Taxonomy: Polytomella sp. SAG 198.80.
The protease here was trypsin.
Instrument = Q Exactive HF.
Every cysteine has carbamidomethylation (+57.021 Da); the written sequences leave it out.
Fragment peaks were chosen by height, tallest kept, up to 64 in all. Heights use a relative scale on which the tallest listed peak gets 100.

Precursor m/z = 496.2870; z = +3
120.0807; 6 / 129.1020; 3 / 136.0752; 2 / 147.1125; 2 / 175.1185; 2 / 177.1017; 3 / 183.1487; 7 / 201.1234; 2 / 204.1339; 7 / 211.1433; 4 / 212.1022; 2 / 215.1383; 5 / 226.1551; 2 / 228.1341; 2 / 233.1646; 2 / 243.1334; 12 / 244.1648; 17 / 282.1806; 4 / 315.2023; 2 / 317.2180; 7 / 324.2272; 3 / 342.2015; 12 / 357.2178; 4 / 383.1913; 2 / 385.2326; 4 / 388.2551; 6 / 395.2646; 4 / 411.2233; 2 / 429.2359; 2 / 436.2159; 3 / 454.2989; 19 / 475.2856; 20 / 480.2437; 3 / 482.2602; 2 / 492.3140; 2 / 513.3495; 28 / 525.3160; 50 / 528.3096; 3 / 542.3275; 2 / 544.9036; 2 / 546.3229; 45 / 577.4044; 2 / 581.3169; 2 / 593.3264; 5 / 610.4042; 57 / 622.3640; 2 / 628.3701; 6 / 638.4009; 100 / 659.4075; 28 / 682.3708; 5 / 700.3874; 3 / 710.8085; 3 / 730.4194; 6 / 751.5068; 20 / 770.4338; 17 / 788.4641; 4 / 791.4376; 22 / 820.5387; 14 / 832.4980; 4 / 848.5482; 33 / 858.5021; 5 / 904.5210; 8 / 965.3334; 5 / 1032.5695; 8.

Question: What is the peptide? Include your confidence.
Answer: LEVLSSAQLASALGK
Match confidence: 99%
Runners-up: none in contention

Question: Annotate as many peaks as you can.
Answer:
129.1020,y(1)-H2O+
147.1125,y(1)+
204.1339,y(2)+
215.1383,a(2)+
243.1334,b(2)+
317.2180,y(3)+
342.2015,b(3)+
385.2326,y(8)-H2O++
388.2551,y(4)+
429.2359,int. EVLS
475.2856,y(5)+
528.3096,y(6)-H2O+
546.3229,y(6)+
659.4075,y(7)+
682.3708,b(7)-H2O+
700.3874,b(7)+
770.4338,y(8)-NH3+
858.5021,y(9)+
1032.5695,y(11)+
Probable co-eluting peptide: SLRPAIPLLAPLPK (3+), giving b(2)+ 201.1234, y(2)+ 244.1648, y(4)+ 454.2989, b(5)+ 525.3160, b(6)+ 638.4009, y(7)+ 751.5068